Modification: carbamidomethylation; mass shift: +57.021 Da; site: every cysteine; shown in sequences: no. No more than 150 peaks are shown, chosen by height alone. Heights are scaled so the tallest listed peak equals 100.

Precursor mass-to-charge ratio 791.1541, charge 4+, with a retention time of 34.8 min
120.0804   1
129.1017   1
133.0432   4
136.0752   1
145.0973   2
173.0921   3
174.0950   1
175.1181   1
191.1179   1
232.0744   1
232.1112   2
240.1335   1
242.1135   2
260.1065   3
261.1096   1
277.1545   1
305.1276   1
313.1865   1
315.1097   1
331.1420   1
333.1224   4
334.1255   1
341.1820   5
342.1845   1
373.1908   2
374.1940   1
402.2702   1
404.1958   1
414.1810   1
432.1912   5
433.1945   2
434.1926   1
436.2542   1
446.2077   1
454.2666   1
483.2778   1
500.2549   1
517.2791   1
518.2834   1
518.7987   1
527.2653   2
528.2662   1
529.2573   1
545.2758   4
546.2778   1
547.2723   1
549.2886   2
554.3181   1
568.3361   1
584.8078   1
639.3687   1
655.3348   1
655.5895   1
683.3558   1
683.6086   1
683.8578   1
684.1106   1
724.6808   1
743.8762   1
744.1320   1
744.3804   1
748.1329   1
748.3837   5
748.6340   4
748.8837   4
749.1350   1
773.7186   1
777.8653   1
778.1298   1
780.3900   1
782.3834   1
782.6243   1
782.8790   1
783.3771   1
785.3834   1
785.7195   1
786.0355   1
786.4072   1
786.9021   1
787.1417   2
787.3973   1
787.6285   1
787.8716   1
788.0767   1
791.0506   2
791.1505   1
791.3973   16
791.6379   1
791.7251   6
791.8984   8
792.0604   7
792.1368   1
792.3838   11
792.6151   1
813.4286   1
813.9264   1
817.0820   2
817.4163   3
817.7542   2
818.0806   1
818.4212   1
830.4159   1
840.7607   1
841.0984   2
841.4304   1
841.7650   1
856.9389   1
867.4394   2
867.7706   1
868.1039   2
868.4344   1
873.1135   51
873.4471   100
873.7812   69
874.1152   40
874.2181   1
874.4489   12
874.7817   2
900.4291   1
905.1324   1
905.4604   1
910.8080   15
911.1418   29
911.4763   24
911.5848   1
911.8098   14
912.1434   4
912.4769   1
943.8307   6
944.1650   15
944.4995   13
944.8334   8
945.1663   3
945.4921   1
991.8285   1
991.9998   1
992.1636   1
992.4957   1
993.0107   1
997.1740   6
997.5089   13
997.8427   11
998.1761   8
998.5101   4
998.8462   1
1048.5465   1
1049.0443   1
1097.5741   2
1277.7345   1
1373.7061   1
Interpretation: TACVLPAPERPSQENHSRILPENFGSVR 60% or something else 40%
Precursor neutral mass: 3160.587 Da
Matched peaks: imm. F (120.0804) | imm. C(cam) (133.0432) | a2 (145.0973) | b2 (173.0921) | b2 13C (174.0950) | y1 (175.1181) | a3 (305.1276) | b3-H2O (315.1097) | int. ACV (331.1420) | b3 (333.1224) | b3 13C (334.1255) | int. CVL (373.1908) | int. CVL 13C (374.1940) | a4 (404.1958) | b4-H2O (414.1810) | b4 (432.1912) | b4 13C (433.1945) | a5 (517.2791) | a5 13C (518.2834) | b5-H2O (527.2653) | b5-H2O 13C (528.2662) | b5 (545.2758) | b5 13C (546.2778) | y26++++ (748.1329) | y26++++ 13C (748.3837) | y26++++ 13C2 (748.6340) | y26++++ 13C3 (748.8837) | parent++++ (791.1505) | y14++ (813.4286) | y14++ 13C (813.9264) | y21+++ (817.0820) | y21+++ 13C (817.4163) | y21+++ 13C2 (817.7542) | y22+++ (840.7607) | y22+++ 13C (841.0984) | y22+++ 13C2 (841.4304) | y22+++ 13C3 (841.7650) | y23+++ (873.1135) | y23+++ 13C (873.4471) | y23+++ 13C2 (873.7812) | y23+++ 13C3 (874.1152) | y24+++ (910.8080) | y24+++ 13C (911.1418) | y24+++ 13C2 (911.4763) | y24+++ 13C3 (911.8098) | y25+++ (943.8307) | y25+++ 13C (944.1650) | y25+++ 13C2 (944.4995) | y25+++ 13C3 (944.8334) | y26+++ (997.1740) | y26+++ 13C (997.5089) | y26+++ 13C2 (997.8427) | y26+++ 13C3 (998.1761)

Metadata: Experimental condition: run type: standard. Tandem mass spectra were obtained by HCD. Source: synthetic peptides.